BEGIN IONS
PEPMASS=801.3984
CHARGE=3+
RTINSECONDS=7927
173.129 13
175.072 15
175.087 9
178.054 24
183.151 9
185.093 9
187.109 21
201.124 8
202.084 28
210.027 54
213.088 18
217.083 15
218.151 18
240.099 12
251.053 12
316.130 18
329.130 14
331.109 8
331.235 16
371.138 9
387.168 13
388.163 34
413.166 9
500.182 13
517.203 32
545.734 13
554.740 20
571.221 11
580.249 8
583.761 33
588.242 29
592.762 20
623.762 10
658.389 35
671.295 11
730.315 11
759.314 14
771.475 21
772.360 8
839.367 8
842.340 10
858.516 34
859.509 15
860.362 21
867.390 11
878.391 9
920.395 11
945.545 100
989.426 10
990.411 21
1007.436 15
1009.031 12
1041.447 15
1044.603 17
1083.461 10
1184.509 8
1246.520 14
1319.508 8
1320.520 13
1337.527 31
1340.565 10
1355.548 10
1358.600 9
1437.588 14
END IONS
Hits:
#1 SSPDAEKYYSETVSSLNNVLAK, probability 0.90
Monoisotopic mass: 2401.1649 Da
Cleavages seen: 10 of 21
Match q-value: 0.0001
Order taken from the database: P3-Y8, S10-T12, N17-V19, A21-K22
Matched peaks: b2 at 175.072; y2-NH3 at 201.124; y2 at 218.151; y3 at 331.235; int. PDAE at 413.166; y6 at 658.389; y7 at 771.475; y8 at 858.516; b8-H2O at 860.362; b8 at 878.391; y9 at 945.545; b9 at 1041.447; y10 at 1044.603; b12-H2O at 1340.565; b12 at 1358.600

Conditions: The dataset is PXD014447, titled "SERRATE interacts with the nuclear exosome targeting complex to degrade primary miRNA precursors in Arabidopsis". This one is from Arabidopsis thaliana. Digested with trypsin. The instrument in this experiment was Q Exactive.